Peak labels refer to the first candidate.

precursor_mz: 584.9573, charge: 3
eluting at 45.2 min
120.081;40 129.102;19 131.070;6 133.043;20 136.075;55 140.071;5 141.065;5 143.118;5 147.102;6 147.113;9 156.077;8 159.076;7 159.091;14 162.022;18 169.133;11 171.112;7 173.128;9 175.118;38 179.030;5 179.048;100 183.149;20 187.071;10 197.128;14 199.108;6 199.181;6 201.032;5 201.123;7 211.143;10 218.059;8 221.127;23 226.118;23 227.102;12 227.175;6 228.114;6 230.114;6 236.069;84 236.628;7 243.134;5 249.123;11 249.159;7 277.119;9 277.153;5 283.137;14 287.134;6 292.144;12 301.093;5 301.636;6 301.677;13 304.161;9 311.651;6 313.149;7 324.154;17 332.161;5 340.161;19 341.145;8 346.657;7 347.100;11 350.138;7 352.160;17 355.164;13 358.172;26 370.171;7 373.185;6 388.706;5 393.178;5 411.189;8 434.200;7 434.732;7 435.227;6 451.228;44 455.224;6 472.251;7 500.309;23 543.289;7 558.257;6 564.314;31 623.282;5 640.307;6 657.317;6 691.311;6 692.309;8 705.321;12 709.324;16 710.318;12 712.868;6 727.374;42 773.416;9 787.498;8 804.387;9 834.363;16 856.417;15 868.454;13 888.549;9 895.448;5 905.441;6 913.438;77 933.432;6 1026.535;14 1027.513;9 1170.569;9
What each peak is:
| m/z | ion |
|---|---|
| 175.118 | y1 |
| 304.161 | y2 |
| 451.228 | y3 |
| 226.118 | y3++ |
| 564.314 | y4 |
| 727.374 | y5 |
| 856.417 | y6 |
| 913.438 | y7 |
| 1170.569 | y10 |
| 230.114 | b2 |
| 287.134 | b3 |
| 358.172 | b4 |
| 455.224 | b5 |
| 640.307 | b7 |
| 434.200 | y3-NH3 |
| 804.387 | y15-NH3++ |
| 340.161 | b4-H2O |
| 341.145 | b4-NH3 |
| 623.282 | b7-NH3 |
| 709.324 | b8-H2O |
| 370.171 | internal PQGS |
| 120.081 | F immonium |
| 136.075 | Y immonium |
Candidate: QTGAPQGSLGEYLFER (99%)
Molecular formula: C77H117N21O26
Theoretical neutral mass: 1751.8479 Da
Mass error: +1.3 ppm
Measured neutral mass: 1751.850 Da
Order not fixed by the main ion series: Q1-T2, S8-L9

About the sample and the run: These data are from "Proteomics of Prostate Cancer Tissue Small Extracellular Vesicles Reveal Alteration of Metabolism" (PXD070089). The sample analysed here came from Mus musculus. The sample: material: prostate tissue small extracellular vesicles; extract: ultracentrifugation with iodixanol density cushion. Proteolytic enzyme: trypsin. MS2 spectra: HCD, acquired on Q Exactive HF.